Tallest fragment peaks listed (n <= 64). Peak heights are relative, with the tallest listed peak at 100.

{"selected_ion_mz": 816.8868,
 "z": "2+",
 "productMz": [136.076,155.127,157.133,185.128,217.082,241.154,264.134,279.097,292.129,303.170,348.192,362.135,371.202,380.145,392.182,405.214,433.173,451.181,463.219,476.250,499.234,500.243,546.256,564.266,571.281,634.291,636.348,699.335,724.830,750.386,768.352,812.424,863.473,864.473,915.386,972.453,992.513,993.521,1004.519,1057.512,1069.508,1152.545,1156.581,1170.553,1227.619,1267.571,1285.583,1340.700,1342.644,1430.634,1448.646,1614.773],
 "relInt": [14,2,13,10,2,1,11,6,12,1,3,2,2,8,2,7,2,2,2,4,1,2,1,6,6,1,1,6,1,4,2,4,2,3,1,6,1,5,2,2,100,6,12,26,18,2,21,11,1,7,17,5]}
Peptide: AIYDTPC(cam)IQAESEK(+8) [near certain]
Molecular formula: C63[13C]6H109N15[15N]2O26S | Calculated monoisotopic mass: 1631.7592 Da | Precursor mass error: -0.1 ppm | Backbone bonds with an ion: 11 of 13 | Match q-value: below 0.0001 | Source protein: 26S proteasome non-ATPase regulatory subunit 12 (PSMD12, O00232) | Residues: 249-262 | Protein's organism: Homo sapiens | Order not shown by the fragments: A1-I2, S12-E13
Annotation: y(9) = 1069.508 | y(10) = 1170.553 | y(11) = 1285.583 | y(12) = 1448.646 | Y immonium = 136.076 | a(2) = 157.133 | b(2) = 185.128 | int YDT = 380.145 | y(12)-H2O = 1430.634 | y(10)-H2O = 1152.545 | y(5) = 571.281 | y(8) = 972.453 | y(6) = 699.335 | int YD = 279.097 | b(5) = 564.266 | y(7) = 812.424 | b(3) = 348.192 | y(11)-H2O = 1267.571 | y(3) = 371.202 | b(4) = 463.219 | int DT = 217.082 | y(1) = 155.127 | y(4) = 500.243 | int YDT-H2O = 362.135 | int IYD = 392.182 | b(5)-H2O = 546.256 | y(11)-H2O++ = 634.291 | y(12)++ = 724.830 | int PC(cam)IQ = 499.234

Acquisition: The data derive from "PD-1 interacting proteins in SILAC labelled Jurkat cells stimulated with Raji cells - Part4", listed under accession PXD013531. Source species: Homo sapiens. Peptides were generated by digestion with trypsin. MS instrument: Orbitrap Fusion Lumos. Note that fragments of known charge are reported as if singly charged.